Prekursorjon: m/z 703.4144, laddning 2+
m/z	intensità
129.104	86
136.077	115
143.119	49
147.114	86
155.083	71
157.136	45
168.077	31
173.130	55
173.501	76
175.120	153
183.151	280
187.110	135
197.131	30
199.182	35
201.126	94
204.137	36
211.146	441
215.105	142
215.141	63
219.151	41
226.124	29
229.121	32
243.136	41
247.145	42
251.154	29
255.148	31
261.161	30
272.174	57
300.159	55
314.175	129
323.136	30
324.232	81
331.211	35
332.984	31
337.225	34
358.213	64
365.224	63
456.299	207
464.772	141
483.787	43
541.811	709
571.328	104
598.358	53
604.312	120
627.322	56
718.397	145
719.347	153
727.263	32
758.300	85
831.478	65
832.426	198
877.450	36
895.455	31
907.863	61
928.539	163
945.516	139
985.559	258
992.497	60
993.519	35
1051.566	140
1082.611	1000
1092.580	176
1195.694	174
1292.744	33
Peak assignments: y1 (175.120); y2 (272.174); y4 (456.299); y5 (571.328); y6 (718.397); y7 (831.478); y8 (928.539); y8^2+ (464.772); y9 (985.559); y10 (1082.611); y10^2+ (541.811); y11 (1195.694); y11^2+ (598.358); y12 (1292.744); b2 (211.146); b3 (324.232); y2-NH3 (255.148); a2 (183.151); int(PG) (155.083); int(LF) (261.161); int(DAL) (300.159); int(PLPG) (365.224); int(PGPLFD) (627.322)
Candidates: {"IPLPGPLFDALPR": "99%"}
Modifications: none
Share of listed intensity explained: 60%
Backbone bonds with an ion: 11 of 12
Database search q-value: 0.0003
Neutral mass: 1404.814 Da

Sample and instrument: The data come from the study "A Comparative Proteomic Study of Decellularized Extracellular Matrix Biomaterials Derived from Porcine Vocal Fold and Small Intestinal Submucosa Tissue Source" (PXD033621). Sampled organism(s): Sus scrofa. Sample conditions: material: small intestinal submucosa; treatment: decellularized (commercial). Enzyme used for proteolysis: trypsin. Acquisition was done on Orbitrap Fusion.